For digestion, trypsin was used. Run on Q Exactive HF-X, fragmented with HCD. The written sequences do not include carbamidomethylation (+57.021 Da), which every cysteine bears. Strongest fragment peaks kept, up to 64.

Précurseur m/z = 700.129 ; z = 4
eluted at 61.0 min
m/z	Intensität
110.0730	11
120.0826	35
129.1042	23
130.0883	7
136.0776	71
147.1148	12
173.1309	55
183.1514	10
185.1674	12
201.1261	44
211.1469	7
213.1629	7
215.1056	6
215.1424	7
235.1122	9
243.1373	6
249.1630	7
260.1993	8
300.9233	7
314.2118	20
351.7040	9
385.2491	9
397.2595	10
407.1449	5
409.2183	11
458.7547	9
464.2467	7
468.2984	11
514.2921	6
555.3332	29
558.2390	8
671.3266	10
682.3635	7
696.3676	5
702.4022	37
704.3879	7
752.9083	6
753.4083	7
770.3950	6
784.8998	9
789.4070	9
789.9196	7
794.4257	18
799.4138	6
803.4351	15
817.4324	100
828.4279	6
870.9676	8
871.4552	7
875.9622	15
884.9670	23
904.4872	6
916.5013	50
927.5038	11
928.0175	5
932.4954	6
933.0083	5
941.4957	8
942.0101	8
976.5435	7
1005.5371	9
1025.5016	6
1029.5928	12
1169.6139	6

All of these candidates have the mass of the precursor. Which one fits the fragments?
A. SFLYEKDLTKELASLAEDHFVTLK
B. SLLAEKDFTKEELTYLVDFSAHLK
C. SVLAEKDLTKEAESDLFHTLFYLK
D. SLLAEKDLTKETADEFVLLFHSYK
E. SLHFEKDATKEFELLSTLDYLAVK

Choose B, SLLAEKDFTKEELTYLVDFSAHLK.

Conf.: 0.99
Assigned peaks:
  110.0730 imm. H
  120.0826 imm. F
  129.1042 y1-H2O
  130.0883 y1-NH3
  136.0776 imm. Y
  147.1148 y1
  173.1309 a2
  185.1674 internal-LV-CO
  201.1261 b2
  213.1629 internal-LV
  215.1056 internal-VD
  215.1424 internal-LT
  235.1122 internal-FS
  243.1373 internal-EL
  260.1993 y2
  314.2118 b3
  351.7040 y6++
  385.2491 b4
  397.2595 y3
  409.2183 y7++
  458.7547 y8++
  468.2984 y4
  514.2921 b5
  555.3332 y5
  696.3676 b12++
  702.4022 y6
  752.9083 b13++
  753.4083 b13++ isotope
  794.4257 b14-H2O++
  799.4138 y7-H2O
  803.4351 b14++
  817.4324 y7
  875.9622 b15-H2O++
  884.9670 b15++
  904.4872 b8
  916.5013 y8
  932.4954 b16-H2O++
  1005.5371 b9
  1029.5928 y9